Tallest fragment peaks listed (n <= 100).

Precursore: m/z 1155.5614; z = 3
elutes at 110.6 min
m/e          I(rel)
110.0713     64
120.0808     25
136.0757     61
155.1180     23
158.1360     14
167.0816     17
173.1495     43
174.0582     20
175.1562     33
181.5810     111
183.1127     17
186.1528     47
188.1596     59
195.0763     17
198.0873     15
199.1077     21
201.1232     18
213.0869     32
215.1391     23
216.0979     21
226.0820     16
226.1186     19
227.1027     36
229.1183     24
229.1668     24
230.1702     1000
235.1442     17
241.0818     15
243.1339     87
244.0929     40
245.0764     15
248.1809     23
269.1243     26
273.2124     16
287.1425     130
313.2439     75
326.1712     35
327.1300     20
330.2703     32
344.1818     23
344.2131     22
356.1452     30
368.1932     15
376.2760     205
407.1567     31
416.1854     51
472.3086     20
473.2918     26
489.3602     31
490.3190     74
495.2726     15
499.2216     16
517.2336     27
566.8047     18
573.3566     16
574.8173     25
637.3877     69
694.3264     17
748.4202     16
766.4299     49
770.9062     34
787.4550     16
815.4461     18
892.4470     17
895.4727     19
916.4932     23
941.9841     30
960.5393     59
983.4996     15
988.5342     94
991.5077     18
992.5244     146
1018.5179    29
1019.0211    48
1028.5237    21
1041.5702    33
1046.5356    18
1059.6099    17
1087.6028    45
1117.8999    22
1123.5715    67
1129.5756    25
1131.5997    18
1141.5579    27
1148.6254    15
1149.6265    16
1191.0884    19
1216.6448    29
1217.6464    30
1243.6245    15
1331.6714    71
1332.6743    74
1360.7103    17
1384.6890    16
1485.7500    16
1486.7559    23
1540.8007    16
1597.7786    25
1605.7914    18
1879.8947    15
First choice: (ac)-MLETNK(tmt)VEDAT(ph)VNEYVERPEEFNK(tmt) (probable, 95%)
Molecular formula: C142[13C]8H237N34[15N]2O53PS; Theoretical neutral mass: 3463.6624 Da; Mass error: -0.0 ppm; Share of listed intensity explained: 62%; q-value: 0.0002; From protein: Inorganic anion exchanger, inorganic anion antiporter (PF3D7_1471200, Q8IKC7); Protein positions: 1-24; Species: Plasmodium falciparum; Measured neutral mass: 3463.662 Da
Labelled peaks: intact tag = 230.1702, y1 = 376.2760, y6 = 992.5244, b2 = 287.1425, b6 = 988.5342, b9 13C = 1332.6743, y2 = 490.3190, b9 = 1331.6714, y3 = 637.3877, Imm-Y = 136.0757, a6 = 960.5393, b3 = 416.1854, y4 = 766.4299, y15-98^2 13C = 1019.0211, b7 = 1087.6028, int(LET-18) = 326.1712, int(NEY) = 407.1567, int(PEE) = 356.1452, b8 13C = 1217.6464, b8 = 1216.6448, y15-98^2 = 1018.5179, b4 = 517.2336, y2-17 = 473.2918, Imm-F = 120.0808, y7^2 = 574.8173, b11-98 13C = 1486.7559, int(LET) = 344.1818, y2-18 = 472.3086, b1 = 174.0582, y5 = 895.4727, y7-17 = 1131.5997, a7 = 1059.6099, y7 13C = 1149.6265, b4-18 = 499.2216, y4-18 = 748.4202, b10-18 = 1384.6890, b11-98 = 1485.7500, int(TNK(tmt)) = 573.3566, y7 = 1148.6254

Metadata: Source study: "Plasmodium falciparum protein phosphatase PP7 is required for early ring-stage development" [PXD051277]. The sample comes from Plasmodium falciparum 3D7. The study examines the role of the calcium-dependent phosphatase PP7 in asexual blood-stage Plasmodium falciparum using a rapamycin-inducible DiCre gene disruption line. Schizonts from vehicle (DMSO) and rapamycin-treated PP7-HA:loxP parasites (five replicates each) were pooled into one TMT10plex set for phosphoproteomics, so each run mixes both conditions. Conditions of this sample: strain: 3D7 DiCre PP7-HA:loxP; material: schizonts (saponin-lysed parasite pellet); medium: RPMI 1640 with Albumax II in human erythrocytes; extract: SMOAC phosphopeptide enrichment, basic reversed-phase fractionation; tmt channels: vehicle (DMSO) vs rapamycin-induced PP7 disruption, 5 each; fraction: fraction 4. The peptides result from digestion with trypsin. Which instrument and fragmentation? Orbitrap Eclipse and HCD.